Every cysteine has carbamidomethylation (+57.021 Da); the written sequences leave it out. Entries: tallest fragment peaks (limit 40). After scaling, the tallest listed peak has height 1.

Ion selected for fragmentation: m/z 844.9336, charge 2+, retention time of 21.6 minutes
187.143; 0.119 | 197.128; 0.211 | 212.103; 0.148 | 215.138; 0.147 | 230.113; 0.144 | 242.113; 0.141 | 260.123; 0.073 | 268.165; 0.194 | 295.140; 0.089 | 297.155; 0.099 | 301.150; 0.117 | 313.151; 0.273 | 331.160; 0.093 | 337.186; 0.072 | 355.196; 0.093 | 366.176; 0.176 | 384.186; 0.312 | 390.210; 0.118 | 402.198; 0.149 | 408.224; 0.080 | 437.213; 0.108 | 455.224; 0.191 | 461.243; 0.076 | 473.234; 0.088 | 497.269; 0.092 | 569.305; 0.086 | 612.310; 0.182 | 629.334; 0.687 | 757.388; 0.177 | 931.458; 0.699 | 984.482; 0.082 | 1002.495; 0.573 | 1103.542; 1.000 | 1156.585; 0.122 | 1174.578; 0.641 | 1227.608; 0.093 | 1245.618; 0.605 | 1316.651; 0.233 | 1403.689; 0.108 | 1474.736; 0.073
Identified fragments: 390.210 (y4); 461.243 (y5 +A); 629.334 (y7 +PA); 757.388 (y8 +Q); 931.458 (y10 +SS); 1002.495 (y11 +A); 1103.542 (y12 +T); 1174.578 (y13 +A); 1245.618 (y14 +A); 1316.651 (y15 +A); 1403.689 (y16 +S); 1474.736 (y17 +A); 215.138 (b2 +IT); 612.310 (y7-NH3); 984.482 (y11-H2O); 1227.608 (y14-H2O); 197.128 (b2-H2O); 268.165 (b3-H2O); 355.196 (b4-H2O); 497.269 (b6-H2O); 187.143 (a2); 212.103 (int. ASA-H2O); 230.113 (int. ASA); 242.113 (int. TAS-H2O); 260.123 (int. TAS); 295.140 (int. SQP-H2O); 297.155 (int. QPA); 301.150 (int. ASAA); 313.151 (int. SQP); 331.160 (int. TASA); 384.186 (int. SQPA); 455.224 (int. PAAGSA)
Interpretation: ITASAAATASSQPAAGSAR, 0.99
PTMs: none
Chemical formula: C68H117N23O27
Theoretical neutral mass: 1687.8489 Da
Mass error: +2.2 ppm
Observed mass: 1687.853 Da
Residues whose order the peaks leave open: I1-T2, P13-A14, G16-R19

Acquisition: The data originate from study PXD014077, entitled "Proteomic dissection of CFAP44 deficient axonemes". Species of origin: Leishmania mexicana MHOM/GT/2001/U1103. Sample conditions: strain: MHOM/GT/2001/U1103 Cas9 T7; material: flagellar skeletons (axonemes) of promastigotes; genotype: parental (Cas9 T7); extract: detergent- and salt-insoluble flagellar skeleton fraction. enzyme=trypsin. Instrument: Q Exactive; fragmentation: HCD.